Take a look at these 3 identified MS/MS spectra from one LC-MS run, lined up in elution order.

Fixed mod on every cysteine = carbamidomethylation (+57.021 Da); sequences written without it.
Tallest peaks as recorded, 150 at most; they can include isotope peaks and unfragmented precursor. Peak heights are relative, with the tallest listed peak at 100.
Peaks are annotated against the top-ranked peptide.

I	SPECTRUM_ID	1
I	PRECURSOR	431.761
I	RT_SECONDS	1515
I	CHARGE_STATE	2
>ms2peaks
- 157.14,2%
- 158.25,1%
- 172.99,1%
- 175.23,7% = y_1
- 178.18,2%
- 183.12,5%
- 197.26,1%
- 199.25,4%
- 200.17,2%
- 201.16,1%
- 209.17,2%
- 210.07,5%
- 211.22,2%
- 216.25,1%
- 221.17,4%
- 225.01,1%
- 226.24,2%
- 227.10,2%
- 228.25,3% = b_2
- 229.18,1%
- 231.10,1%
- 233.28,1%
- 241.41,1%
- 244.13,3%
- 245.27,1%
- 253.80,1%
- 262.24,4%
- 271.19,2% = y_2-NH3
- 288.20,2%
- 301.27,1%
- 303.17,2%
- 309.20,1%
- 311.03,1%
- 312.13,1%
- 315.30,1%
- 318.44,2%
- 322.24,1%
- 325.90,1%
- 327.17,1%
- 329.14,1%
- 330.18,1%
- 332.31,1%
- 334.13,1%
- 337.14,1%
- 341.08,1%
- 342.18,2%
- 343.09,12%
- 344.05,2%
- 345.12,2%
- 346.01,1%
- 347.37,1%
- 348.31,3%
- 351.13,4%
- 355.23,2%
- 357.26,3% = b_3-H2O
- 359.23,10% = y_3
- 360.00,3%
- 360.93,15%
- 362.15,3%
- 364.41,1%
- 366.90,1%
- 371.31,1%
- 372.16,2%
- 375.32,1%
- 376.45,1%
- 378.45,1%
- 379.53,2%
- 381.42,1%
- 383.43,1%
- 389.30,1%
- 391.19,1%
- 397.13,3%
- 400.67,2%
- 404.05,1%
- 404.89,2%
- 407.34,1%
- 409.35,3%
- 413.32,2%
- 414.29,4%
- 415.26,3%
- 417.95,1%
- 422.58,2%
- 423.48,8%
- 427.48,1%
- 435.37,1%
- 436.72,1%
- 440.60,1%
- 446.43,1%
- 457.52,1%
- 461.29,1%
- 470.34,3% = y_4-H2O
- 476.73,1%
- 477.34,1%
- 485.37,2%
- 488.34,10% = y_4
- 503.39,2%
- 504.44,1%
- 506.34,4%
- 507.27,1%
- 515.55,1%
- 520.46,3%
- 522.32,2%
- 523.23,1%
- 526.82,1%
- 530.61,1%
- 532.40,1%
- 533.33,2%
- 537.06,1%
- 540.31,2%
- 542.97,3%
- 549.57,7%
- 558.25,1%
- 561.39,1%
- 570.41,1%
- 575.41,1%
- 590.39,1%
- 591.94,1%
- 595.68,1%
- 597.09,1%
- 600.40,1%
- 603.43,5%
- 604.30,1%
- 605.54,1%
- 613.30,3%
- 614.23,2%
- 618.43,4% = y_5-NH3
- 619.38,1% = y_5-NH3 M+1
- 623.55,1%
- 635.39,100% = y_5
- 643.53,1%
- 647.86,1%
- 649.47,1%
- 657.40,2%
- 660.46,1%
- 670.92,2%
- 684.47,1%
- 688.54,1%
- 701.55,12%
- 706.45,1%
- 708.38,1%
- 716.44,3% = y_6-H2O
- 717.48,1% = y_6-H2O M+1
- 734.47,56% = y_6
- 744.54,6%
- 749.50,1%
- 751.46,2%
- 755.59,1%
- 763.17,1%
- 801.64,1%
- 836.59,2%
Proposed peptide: KVFEALR
Certainty: 90%
Matched intensity: 43%
Residues the ladder does not order: A5-L6

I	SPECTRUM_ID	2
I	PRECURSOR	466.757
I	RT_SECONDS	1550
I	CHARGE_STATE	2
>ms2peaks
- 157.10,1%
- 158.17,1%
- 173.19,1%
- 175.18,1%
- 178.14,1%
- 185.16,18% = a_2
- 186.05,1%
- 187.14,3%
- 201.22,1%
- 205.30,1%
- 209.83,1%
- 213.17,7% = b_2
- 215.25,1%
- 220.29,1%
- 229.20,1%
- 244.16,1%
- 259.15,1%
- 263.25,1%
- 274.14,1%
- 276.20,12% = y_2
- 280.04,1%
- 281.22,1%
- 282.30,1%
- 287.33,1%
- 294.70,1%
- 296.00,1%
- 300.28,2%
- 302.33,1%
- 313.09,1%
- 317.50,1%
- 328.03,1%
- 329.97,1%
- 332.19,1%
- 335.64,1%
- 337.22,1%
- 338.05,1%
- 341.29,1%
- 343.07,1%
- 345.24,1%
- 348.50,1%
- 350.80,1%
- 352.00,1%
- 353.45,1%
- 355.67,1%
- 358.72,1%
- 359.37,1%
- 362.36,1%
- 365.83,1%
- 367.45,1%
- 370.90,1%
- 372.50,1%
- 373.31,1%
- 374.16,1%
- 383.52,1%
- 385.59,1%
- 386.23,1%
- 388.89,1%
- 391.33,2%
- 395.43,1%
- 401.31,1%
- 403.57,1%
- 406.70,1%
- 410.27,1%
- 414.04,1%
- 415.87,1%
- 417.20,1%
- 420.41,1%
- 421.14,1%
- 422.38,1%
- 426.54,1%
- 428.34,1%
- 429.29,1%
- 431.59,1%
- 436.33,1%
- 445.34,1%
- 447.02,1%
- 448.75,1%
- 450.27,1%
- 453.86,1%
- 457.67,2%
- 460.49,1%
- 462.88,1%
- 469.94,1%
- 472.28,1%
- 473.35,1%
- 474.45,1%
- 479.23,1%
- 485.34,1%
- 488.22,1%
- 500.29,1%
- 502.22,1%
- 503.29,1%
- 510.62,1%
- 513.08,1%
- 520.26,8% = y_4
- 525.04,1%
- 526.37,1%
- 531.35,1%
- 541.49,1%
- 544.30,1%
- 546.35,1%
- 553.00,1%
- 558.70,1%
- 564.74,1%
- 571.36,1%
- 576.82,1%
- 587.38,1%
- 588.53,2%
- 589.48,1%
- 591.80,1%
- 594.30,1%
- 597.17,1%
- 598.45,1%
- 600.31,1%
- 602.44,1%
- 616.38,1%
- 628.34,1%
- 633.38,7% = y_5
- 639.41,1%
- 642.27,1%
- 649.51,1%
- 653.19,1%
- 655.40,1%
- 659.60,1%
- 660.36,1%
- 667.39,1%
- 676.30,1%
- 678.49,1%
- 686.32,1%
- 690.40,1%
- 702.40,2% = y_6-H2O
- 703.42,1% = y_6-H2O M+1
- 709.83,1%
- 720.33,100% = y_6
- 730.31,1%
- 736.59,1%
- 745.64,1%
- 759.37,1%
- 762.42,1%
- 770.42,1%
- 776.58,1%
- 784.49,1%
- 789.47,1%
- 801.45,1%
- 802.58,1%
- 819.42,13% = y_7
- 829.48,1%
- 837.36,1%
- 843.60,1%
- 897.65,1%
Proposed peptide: IVSIEDTR
Certainty: 98%
Matched intensity: 75%
Residues the ladder does not order: E5-D6, T7-R8

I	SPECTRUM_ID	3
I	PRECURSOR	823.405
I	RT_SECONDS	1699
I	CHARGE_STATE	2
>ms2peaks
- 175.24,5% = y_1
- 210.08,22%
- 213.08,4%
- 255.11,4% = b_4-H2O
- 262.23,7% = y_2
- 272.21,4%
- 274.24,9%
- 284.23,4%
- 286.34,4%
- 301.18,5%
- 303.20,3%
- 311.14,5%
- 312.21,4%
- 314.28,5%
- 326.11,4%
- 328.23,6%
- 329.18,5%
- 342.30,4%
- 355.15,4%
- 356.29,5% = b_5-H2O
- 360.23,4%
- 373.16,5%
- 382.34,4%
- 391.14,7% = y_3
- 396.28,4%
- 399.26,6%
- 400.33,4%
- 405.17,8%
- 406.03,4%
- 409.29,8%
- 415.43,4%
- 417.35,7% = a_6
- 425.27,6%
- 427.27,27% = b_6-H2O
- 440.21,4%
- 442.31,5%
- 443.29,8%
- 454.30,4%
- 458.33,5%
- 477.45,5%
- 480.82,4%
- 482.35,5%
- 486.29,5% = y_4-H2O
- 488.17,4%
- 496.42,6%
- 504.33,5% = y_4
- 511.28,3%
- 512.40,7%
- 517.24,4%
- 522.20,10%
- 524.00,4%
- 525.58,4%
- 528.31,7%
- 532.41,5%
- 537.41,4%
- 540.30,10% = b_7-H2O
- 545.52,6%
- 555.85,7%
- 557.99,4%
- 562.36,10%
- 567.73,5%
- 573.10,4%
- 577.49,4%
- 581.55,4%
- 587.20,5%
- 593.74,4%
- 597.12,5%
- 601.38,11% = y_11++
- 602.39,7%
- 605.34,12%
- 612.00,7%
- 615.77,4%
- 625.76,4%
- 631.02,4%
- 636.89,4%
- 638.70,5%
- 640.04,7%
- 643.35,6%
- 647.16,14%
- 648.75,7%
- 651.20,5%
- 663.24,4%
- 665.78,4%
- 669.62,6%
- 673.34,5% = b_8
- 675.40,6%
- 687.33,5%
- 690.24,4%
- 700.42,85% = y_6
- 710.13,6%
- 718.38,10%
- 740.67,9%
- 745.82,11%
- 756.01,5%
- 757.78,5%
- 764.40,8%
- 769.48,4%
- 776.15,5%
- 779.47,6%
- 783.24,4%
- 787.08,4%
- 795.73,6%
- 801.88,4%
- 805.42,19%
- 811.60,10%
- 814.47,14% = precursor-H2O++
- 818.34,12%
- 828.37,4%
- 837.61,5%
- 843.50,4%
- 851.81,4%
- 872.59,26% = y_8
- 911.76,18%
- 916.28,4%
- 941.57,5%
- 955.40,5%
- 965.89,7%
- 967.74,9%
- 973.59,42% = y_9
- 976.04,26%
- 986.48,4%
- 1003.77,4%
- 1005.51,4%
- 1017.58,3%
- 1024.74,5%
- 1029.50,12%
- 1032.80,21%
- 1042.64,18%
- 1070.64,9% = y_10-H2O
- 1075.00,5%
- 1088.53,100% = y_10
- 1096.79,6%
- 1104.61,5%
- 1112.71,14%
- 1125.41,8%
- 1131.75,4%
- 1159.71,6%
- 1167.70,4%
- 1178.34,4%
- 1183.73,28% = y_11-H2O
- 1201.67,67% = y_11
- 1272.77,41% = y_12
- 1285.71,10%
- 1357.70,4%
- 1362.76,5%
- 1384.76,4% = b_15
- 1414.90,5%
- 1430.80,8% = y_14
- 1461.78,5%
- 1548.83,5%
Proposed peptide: GSAGTAIDTGDPVIESR
Certainty: 99%
Matched intensity: 40%
Residues the ladder does not order: G1-A3, G4-T5, G10-D11, P12-V13

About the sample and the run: Cell pellet bead-beaten in RIPA buffer; proteins separated on 3-8% Tris-acetate gel, silver-stained, sliced by size range, reduced, alkylated, trypsin-digested in gel; nanoLC-MS/MS on Orbitrap Fusion Lumos. The sample: run type: fraction series; organism: Candidatus Nanohaloarchaeum antarcticus with Halorubrum lacusprofundi (enrichment co-culture); material: cells (whole cell protein extract); extract: SDS-PAGE gel slice, in-gel trypsin digest; fraction: gel slice 175-315 kDa. Proteins were digested with trypsin. Tandem mass spectra were obtained on Orbitrap Fusion Lumos. MS2 resolution: low (0.5 m/z tolerance).